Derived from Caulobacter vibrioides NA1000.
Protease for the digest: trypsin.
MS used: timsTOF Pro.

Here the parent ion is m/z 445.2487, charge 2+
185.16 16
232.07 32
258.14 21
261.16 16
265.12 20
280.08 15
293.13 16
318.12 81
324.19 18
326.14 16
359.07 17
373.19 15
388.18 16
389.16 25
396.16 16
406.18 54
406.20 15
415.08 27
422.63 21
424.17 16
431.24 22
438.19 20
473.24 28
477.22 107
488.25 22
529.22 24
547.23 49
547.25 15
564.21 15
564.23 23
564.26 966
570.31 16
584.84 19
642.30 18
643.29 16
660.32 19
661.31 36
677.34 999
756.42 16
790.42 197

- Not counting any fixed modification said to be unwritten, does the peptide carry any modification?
  Yes. What should be reported: carbamidomethylation on C7.

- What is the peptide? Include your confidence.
  VLISAAC[+57.0215]R
Match confidence: 0.99

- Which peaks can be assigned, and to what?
  406.18 = y3; 477.22 = y4; 564.26 = y5; 677.34 = y6; 790.42 = y7; 318.12 = y2-NH3; 389.16 = y3-NH3; 547.23 = y5-NH3; 660.32 = y6-NH3; 232.07 = internal AC[+57.0215]

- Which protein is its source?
  Exopolyphosphatase (ppx1, A0A0H3C928), residues 353 to 360.

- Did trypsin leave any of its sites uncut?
  Count: 0.

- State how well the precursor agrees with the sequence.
  That is an error of -2.6 ppm, since the calculated m/z is 445.2498.